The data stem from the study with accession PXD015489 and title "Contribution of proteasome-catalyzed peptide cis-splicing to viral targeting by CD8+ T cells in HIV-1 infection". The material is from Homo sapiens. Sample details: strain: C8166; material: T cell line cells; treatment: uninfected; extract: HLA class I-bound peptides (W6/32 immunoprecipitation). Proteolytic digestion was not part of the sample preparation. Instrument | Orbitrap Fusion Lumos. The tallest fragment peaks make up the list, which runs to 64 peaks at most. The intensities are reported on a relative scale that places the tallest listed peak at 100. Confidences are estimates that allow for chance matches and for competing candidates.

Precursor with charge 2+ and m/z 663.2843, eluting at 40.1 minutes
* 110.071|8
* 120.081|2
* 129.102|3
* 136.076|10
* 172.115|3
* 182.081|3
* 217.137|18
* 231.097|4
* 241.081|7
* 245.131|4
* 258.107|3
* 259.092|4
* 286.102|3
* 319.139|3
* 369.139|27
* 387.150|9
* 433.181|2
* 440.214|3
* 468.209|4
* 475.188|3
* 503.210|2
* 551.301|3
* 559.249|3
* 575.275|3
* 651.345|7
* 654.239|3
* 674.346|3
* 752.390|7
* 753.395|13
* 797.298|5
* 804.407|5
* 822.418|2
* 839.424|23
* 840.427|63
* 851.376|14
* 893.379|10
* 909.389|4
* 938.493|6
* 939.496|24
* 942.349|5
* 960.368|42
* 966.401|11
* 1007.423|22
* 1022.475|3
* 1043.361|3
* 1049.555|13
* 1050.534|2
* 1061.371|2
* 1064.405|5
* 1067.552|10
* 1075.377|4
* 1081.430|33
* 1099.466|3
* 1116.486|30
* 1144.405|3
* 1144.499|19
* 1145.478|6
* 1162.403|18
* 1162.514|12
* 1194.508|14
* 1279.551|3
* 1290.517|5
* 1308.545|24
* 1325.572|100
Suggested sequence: MLDDFRDNHY
Confidence in the match: 0.99
Alternatives: none found
Modified residues: none
Molecular formula: C57H80N16O19S
Mass error: +2.6 ppm
Share of listed intensity explained: 23%
Protein: Zinc finger and BTB domain-containing protein 1 (ZBTB1, Q9Y2K1)
Position in protein: 507-516
Observed mass: 1324.554 Da
What each peak is:
1081.43  y8
1007.42  b8
217.14  a2
851.38  y6
1194.51  y9
966.40  y7
893.38  b7
136.08  Imm-Y
110.07  Imm-H
1064.41  y8-NH3
245.13  b2
319.14  y2
475.19  b4
182.08  y1
433.18  y3
120.08  Imm-F
Likely also present: EEQVSTTERVF (2+), giving b2 259.09, b3 387.15, y5 651.35, y6 752.39, y7 839.42, y8 938.49